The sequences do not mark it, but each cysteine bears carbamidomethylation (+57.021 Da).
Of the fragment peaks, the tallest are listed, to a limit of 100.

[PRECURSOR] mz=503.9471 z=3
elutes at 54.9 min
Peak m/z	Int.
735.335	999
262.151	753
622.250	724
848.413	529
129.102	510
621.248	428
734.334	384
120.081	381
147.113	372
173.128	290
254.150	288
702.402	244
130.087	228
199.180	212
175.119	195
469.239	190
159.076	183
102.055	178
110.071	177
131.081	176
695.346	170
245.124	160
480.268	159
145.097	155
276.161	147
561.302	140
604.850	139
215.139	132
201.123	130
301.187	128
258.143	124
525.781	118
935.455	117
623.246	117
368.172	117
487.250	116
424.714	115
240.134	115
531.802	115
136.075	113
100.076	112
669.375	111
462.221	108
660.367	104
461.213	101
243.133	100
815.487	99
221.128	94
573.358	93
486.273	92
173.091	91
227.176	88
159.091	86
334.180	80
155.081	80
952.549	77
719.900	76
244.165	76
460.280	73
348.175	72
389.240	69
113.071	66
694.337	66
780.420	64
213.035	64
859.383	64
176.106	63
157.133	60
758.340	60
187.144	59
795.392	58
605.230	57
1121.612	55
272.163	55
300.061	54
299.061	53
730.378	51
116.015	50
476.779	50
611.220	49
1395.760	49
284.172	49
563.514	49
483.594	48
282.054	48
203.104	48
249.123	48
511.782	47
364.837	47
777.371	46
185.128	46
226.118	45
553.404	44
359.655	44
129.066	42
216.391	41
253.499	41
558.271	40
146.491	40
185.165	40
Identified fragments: [(147.11, "y1"), (276.16, "y2"), (389.24, "y3"), (460.28, "y4"), (573.36, "y5"), (702.40, "y6"), (815.49, "y7"), (952.55, "y8"), (476.78, "y8++"), (604.85, "y10++"), (669.38, "y11++"), (719.90, "y12++"), (480.27, "y12+++"), (173.09, "b2"), (695.35, "b6"), (348.18, "b6++"), (469.24, "b8++"), (525.78, "b9++"), (1121.61, "b10"), (561.30, "b10++"), (129.10, "y1-H2O"), (130.09, "y1-NH3"), (258.14, "y2-H2O"), (531.80, "y9-H2O++"), (660.37, "y11-H2O++"), (155.08, "b2-H2O"), (145.10, "a2"), (487.25, "int TEKQ"), (102.06, "imm(E)"), (110.07, "imm(H)")]
Ranking:
- ATEKQHIELALEK - very strong, 99%
Monoisotopic mass: 1508.8199 Da; Precursor mass error: -0.3 ppm; Matched intensity: 31%; Protein: MICOS complex subunit Mic60 (Immt, Q8CAQ8); Protein positions: 423-435; Precursor neutral mass: 1508.819 Da; Residues whose order the peaks leave open: K4-Q5
Likely interfering peptide: ASLLCCGPK, charge 2, m/z 503.25; its peaks: b2 159.08, y2 244.17, y3 301.19, y5 621.25, y6 734.33, b8 859.38

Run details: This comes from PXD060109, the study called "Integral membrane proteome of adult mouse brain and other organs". The material is from Mus musculus. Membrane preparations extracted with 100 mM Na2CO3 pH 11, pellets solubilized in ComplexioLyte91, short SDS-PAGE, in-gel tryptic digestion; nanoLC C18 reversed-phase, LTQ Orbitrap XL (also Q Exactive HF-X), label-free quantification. Conditions of this sample: genotype: wild type; material: kidney; extract: integral membrane fraction (carbonate-extracted); time: adult. Enzyme used for proteolysis: trypsin.